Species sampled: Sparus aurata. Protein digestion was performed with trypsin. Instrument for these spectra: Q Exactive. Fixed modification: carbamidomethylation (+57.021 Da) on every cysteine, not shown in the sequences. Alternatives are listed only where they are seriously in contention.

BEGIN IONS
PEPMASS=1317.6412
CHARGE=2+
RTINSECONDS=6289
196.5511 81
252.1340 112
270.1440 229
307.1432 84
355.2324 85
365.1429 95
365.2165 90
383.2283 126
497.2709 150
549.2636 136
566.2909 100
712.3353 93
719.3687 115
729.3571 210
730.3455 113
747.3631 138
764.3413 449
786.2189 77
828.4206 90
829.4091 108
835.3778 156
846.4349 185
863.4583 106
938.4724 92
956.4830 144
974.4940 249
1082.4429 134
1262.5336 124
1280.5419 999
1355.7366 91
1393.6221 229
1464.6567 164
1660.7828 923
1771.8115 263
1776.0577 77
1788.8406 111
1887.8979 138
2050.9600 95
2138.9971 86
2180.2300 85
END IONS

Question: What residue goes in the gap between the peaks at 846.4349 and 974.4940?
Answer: The spacing of 128.0591 matches glutamine (Q), whose residue mass is 128.0586.

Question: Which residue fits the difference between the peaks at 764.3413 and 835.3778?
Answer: Taking the difference yields 71.0365, in agreement with alanine (A), residue mass 71.0371.

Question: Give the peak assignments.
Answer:
m/z 307.1432: y2+
m/z 764.3413: y7+
m/z 835.3778: y8+
m/z 1082.4429: y10+
m/z 1280.5419: y12+
m/z 1393.6221: y13+
m/z 1464.6567: y14+
m/z 1660.7828: y16+
m/z 1788.8406: y17+
m/z 1887.8979: y18+
m/z 2050.9600: y19+
m/z 270.1440: b3+
m/z 383.2283: b4+
m/z 497.2709: b5+
m/z 747.3631: b7+
m/z 846.4349: b8+
m/z 974.4940: b9+
m/z 1262.5336: y12-H2O+
m/z 1771.8115: y17-NH3+
m/z 252.1340: b3-H2O+
m/z 365.2165: b4-H2O+
m/z 566.2909: b6-H2O+
m/z 729.3571: b7-H2O+
m/z 730.3455: b7-NH3+
m/z 828.4206: b8-H2O+
m/z 829.4091: b8-NH3+
m/z 956.4830: b9-H2O+
m/z 355.2324: a4+
m/z 719.3687: a7+
m/z 365.1429: NSY internal

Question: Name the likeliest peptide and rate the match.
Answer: PATLNSYVQPVALPTSCAPAGTMCK - confident, 99%

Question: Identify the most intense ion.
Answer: At m/z 1280.5419 the ion is y12+, which denotes the last 12 residues (PTSCAPAGTMCK), charge 1+.

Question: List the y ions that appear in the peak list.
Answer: y2, y7, y8, y10, y12, y13, y14, y16, y17, y18 and y19.

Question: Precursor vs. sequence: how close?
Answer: The mass error is +1.0 ppm, as the calculated m/z is 1317.6399.